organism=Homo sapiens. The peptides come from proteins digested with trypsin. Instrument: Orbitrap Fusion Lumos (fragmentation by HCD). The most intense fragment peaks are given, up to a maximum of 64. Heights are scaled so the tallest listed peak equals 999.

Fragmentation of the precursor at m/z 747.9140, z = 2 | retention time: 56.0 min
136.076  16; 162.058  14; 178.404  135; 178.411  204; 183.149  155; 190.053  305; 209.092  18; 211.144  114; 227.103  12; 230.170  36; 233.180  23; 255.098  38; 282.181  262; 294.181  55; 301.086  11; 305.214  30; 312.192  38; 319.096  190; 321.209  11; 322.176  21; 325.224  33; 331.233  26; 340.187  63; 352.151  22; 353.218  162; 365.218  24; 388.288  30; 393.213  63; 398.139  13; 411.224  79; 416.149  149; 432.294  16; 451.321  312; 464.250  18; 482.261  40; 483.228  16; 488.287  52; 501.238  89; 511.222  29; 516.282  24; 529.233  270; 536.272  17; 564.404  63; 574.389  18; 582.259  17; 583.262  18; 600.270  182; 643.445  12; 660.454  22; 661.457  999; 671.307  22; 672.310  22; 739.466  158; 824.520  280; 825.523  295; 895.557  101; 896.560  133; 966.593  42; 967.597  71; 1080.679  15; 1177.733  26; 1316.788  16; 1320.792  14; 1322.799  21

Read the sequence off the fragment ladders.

Precursor neutral mass is 1493.813 Da (m/z 747.9140, charge state 2+).

We read the y series from the C-terminus, starting from water plus a proton (19.018):
y1 451.321: +432.303 = K(+304.21)
y2 564.404: +113.083 = L/I
y3 661.457: +97.053 = P
y4 824.520: +163.063 = Y
y5 895.557: +71.037 = A
y6 966.593: +71.036 = A
The whole peptide (MH+) lies 528.23 above the last y ion, matching an open gap

The b ions, taken from the N-terminus, build up from a proton (1.007):
b1 190.053: +189.046 = M(+15.99) with the terminal +42.01
b2 319.096: +129.043 = E
b3 416.149: +97.053 = P
b4 529.233: +113.084 = L/I
b5 600.270: +71.037 = A
b6 671.307: +71.037 = A

The spectrum matches (+42.01)-M(+15.99)EPLAAYPLK(+304.21), whose calculated mass is 1493.812 Da. The mass differences alone cannot distinguish L from I.

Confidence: confident, 99%
Explained peaks:
- 136.076: immonium Y
- 162.058: a1
- 183.149: PL-CO internal
- 190.053: b1
- 209.092: EP-H2O internal
- 211.144: PL internal
- 227.103: EP internal
- 255.098: b2-CH4SO
- 282.181: PLA internal
- 301.086: b2-H2O
- 305.214: cleaved tag
- 319.096: b2
- 322.176: EPL-H2O internal
- 340.187: EPL internal
- 352.151: b3-CH4SO
- 353.218: PLAA internal
- 398.139: b3-H2O
- 411.224: EPLA internal
- 416.149: b3
- 451.321: y1
- 501.238: a4
- 511.222: b4-H2O
- 516.282: PLAAY internal
- 529.233: b4
- 536.272: b5-CH4SO
- 564.404: y2
- 582.259: b5-H2O
- 600.270: b5
- 643.445: y3-H2O
- 661.457: y3
- 671.307: b6
- 824.520: y4
- 825.523: y4 isotope
- 895.557: y5
- 966.593: y6